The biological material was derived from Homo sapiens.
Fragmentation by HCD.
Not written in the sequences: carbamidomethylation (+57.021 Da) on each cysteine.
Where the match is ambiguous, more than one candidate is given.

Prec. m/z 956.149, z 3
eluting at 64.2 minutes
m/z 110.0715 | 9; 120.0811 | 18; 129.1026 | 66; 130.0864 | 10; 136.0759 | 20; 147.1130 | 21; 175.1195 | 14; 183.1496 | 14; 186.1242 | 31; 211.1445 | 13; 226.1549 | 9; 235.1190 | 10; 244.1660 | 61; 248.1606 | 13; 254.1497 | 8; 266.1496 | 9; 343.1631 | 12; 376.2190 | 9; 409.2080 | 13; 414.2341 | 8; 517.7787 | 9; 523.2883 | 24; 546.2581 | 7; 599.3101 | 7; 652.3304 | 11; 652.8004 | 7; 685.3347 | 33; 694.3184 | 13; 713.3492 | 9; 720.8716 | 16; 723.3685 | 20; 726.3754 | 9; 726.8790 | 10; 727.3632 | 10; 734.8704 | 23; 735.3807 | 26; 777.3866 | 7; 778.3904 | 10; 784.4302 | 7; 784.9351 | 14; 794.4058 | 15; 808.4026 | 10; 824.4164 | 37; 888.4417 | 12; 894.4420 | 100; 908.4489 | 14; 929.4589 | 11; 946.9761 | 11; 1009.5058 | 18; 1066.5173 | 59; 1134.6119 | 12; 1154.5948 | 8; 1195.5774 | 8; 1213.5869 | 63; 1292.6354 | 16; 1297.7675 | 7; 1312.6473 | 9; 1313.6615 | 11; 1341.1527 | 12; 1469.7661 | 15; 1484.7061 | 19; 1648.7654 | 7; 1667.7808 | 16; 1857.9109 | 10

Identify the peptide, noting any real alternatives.
1) GKPPVDETGKPLYGDVFGTNAAEFQTK (prob. 0.99)

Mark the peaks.
120.08: immonium F; 129.10: y1-H2O; 130.09: y1-NH3; 136.08: immonium Y; 147.11: y1; 183.15: internal-PL-CO; 186.12: b2; 211.14: internal-PL; 226.15: internal-KP; 248.16: y2; 266.15: b3-NH3; 376.22: y3; 409.21: internal-PPVD; 523.29: y4; 546.26: internal-PLYGD; 652.33: y5; 723.37: b7; 777.39: y7-NH3; 794.41: y7; 824.42: b8; 894.44: y25 3+; 908.45: y8; 1009.51: y9; 1066.52: y10; 1195.58: y11-H2O; 1213.59: y11; 1292.64: y24 2+; 1312.65: y12; 1313.66: y12 isotope; 1341.15: y25 2+; 1484.71: y14